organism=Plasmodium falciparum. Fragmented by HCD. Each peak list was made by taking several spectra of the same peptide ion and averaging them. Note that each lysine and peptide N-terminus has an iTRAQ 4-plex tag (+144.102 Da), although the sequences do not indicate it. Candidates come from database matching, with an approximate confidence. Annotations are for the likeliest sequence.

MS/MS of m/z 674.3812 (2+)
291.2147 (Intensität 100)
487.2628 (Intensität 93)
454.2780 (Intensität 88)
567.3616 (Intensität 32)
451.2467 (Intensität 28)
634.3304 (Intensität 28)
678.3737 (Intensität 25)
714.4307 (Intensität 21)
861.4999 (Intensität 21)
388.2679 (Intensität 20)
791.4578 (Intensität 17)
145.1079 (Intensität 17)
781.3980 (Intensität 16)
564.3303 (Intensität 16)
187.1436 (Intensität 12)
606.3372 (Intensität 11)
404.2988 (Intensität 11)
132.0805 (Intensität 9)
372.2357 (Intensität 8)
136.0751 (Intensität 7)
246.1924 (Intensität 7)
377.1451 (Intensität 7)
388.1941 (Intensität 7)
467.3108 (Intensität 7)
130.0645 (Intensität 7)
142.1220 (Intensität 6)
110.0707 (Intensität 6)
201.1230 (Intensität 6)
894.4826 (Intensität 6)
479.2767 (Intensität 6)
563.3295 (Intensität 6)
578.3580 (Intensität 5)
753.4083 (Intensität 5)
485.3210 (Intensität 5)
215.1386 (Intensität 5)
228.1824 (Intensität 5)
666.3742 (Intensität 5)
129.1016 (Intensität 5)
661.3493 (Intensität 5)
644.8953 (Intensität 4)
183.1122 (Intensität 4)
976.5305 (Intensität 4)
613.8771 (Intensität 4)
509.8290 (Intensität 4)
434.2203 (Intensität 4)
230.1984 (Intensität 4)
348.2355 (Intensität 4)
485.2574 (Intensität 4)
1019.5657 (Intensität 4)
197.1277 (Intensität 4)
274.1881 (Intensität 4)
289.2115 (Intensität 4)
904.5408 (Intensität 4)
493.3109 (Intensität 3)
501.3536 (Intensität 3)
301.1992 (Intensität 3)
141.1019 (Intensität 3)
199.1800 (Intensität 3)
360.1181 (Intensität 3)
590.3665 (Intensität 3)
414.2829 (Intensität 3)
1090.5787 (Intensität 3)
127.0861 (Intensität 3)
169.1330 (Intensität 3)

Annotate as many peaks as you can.
291.2147 [y1 +K]; 454.2780 [y2 +Y]; 567.3616 [y3 +I]; 714.4307 [y4 +F]; 861.4999 [y5 +F]; 976.5305 [y6 +D]; 372.2357 [b2 +LN]; 487.2628 [b3 +D]; 634.3304 [b4 +F]; 781.3980 [b5 +F]; 894.4826 [b6 +I]; 274.1881 [y1-NH3]; 230.1984 [a1]; 606.3372 [a4]; 753.4083 [a5]; 377.1451 [internal NDF]; 136.0751 [immonium Y]; 145.1079 [cleaved tag]

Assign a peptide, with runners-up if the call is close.
#1 LNDFFIYK (confident)

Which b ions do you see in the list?
b2, b3, b4, b5 and b6.